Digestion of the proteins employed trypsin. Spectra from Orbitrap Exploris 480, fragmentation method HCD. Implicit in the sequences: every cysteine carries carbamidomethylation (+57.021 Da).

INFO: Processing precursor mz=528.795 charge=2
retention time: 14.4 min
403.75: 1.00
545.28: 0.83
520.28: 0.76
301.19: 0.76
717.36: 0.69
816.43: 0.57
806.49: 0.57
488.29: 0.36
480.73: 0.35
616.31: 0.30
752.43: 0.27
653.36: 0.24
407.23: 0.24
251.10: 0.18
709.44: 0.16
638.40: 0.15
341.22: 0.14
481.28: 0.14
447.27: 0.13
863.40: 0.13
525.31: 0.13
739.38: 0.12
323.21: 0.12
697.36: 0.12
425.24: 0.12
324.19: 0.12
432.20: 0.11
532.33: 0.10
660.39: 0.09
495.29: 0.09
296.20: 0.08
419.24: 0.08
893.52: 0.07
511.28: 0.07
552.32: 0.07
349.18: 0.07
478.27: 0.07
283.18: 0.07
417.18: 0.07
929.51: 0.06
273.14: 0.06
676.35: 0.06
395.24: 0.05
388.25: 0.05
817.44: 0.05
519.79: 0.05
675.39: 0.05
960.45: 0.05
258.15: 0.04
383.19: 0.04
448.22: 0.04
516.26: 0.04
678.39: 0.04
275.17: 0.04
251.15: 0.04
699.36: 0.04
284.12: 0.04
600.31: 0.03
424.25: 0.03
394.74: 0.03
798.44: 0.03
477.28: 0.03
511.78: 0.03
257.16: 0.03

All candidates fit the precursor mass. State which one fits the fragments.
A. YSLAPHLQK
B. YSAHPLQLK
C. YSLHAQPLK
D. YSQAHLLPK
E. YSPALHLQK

Chosen: E (YSPALHLQK). Tally of matched b and y ions: 8 for A, 6 for B, 5 for C, 5 for D and 10 for E.

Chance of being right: 99%
Peak annotations: 275.17 [y2], 388.25 [y3], 525.31 [y4], 638.40 [y5], 709.44 [y6], 806.49 [y7], 403.75 [y7 2+], 893.52 [y8], 447.27 [y8 2+], 251.10 [b2], 257.16 [y2-H2O], 258.15 [y2-NH3], 395.24 [y7-NH3 2+], 519.79 [parent-H2O 2+], 520.28 [parent-NH3 2+], 419.24 [int(PALH)], 532.33 [int(PALHL)], 660.39 [int(PALHLQ)]
Likely interfering peptide: QLVTAPM[+15.9949]PGK, 2+, precursor 529.29. Ions: 301.19 [y3], 341.22 [b3], 448.22 [y4], 545.28 [y5], 616.31 [y6], 717.36 [y7], 816.43 [y8], 929.51 [y9]